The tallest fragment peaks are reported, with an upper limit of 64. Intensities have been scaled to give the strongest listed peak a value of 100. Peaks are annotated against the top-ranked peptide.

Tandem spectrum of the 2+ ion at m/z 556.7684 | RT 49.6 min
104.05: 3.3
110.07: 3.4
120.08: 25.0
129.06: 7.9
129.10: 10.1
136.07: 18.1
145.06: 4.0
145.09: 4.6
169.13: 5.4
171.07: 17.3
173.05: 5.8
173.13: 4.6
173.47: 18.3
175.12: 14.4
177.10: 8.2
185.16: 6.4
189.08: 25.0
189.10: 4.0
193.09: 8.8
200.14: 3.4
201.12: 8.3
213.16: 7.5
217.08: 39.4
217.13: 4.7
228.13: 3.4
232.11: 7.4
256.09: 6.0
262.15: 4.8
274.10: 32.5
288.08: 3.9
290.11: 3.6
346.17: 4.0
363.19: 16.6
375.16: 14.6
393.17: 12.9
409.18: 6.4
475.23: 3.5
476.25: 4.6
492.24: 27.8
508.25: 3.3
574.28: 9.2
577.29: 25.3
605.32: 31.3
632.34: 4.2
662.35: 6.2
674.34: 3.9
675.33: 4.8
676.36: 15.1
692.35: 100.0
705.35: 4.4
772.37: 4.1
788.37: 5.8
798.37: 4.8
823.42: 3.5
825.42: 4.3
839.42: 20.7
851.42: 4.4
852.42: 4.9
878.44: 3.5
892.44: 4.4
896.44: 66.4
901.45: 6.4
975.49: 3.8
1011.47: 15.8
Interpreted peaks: 120.08 [Imm-F], 145.06 [int DG-CO], 173.05 [int DG], 173.13 [int SL-CO], 175.12 [y1], 189.08 [a2], 201.12 [int SL], 217.08 [b2], 256.09 [b3-H2O], 262.15 [y2], 274.10 [b3], 346.17 [y3-NH3], 363.19 [y3], 492.24 [y4], 605.32 [y5], 674.34 [y6-H2O], 675.33 [y6-NH3], 692.35 [y6], 839.42 [y7], 878.44 [y8-H2O], 896.44 [y8], 1011.47 [y9]
Call: TDGFSLETSR
P(correct): 90%
Modified residues: none | Calculated mass: 1111.5146 Da | Mass error: +6.9 ppm | Matched intensity: 60% | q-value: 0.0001 | Protein: Calpain-2 catalytic subunit-like protein (ROHU_023425, A0A498N161) | Precursor neutral mass: 1111.522 Da

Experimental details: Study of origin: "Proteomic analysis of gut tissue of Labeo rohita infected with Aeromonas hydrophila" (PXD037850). Sample from Labeo rohita. Conditions of this sample: material: intestine tissue; treatment: vehicle (PBS injection); time: 48 hours post infection. Digestion protease: trypsin. How were the spectra acquired? On Orbitrap Fusion, using HCD.